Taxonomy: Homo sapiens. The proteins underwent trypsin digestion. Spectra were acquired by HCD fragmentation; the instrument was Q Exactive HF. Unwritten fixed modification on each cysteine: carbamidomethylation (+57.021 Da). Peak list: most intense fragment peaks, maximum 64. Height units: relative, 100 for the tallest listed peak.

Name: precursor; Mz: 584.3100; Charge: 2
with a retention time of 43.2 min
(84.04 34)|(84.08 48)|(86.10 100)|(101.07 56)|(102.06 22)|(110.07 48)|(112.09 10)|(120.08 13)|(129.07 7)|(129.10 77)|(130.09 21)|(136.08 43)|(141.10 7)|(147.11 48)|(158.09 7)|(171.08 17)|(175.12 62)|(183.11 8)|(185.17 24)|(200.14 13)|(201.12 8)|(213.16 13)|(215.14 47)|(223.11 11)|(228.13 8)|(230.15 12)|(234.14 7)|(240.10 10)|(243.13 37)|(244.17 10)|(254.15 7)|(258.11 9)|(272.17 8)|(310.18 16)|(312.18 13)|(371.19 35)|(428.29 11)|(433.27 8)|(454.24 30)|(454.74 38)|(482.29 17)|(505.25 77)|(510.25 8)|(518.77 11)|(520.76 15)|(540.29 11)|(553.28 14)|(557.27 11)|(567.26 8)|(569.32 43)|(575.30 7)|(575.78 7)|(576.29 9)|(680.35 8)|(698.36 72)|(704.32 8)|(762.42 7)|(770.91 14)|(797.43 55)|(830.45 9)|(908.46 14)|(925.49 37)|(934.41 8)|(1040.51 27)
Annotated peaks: 175.12 [y1 +R]; 312.18 [y2 +H]; 482.29 [y4 +GL]; 569.32 [y5 +S]; 698.36 [y6 +E]; 797.43 [y7 +V]; 925.49 [y8 +Q]; 243.13 [b2 +LE]; 371.19 [b3 +Q]; 158.09 [y1-NH3]; 680.35 [y6-H2O]; 908.46 [y8-NH3]; 454.24 [y8-H2O^2]; 454.74 [y8-NH3^2]; 518.77 [y9-H2O^2]; 215.14 [a2]; 575.30 [precursor-H2O^2]; 200.14 [QV-CO internal]; 228.13 [QV internal]; 240.10 [EQ-H2O internal]; 258.11 [EQ internal]; 84.04 [E-H2O immonium]; 86.10 [L/I immonium]; 101.07 [Q immonium]; 102.06 [E immonium]; 110.07 [H immonium]; 112.09 [R-NH3 immonium]
Call: LEQVESGLHR
Match probability: 0.99
Molecular formula: C49H82N16O17; Error: +0.9 ppm; Share of listed intensity explained: 56%; Backbone bonds with an ion: 7 of 9